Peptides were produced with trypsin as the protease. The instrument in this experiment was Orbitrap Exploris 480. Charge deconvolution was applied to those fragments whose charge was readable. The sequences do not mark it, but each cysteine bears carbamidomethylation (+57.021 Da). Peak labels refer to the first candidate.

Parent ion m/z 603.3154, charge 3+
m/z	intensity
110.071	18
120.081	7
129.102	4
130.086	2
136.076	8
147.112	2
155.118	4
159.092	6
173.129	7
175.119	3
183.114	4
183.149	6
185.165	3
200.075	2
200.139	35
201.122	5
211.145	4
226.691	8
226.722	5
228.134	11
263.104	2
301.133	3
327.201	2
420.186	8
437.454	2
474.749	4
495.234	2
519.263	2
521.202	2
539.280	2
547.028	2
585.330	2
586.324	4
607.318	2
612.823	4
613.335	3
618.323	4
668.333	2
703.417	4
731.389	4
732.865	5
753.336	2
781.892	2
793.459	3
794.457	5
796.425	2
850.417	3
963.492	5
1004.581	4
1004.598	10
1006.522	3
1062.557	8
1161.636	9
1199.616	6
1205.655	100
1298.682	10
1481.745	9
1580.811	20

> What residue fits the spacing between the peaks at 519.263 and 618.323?
A residue mass of 99.068, that of valine (V), matches the observed gap of 99.060.

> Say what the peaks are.
  420.186 y3+
  519.263 y4+
  618.323 y5+
  612.823 y10++
  1481.745 y12+
  1580.811 y13+
  228.134 b2+
  327.201 b3+
  539.280 b9++
  668.333 y11-NH3++
  732.865 y12-NH3++
  781.892 y13-H2O++
  200.139 a2+
  110.071 imm H
  136.076 imm Y

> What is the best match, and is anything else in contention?
NLVEQHIQDIVVHYT
Confidence: confident

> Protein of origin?
Dolichyl-diphosphooligosaccharide--protein glycosyltransferase subunit 1 (RPN1, P04843), residues 415 to 429.

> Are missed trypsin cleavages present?
None were missed.

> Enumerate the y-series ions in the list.
y3, y4, y5, y10, y12 and y13.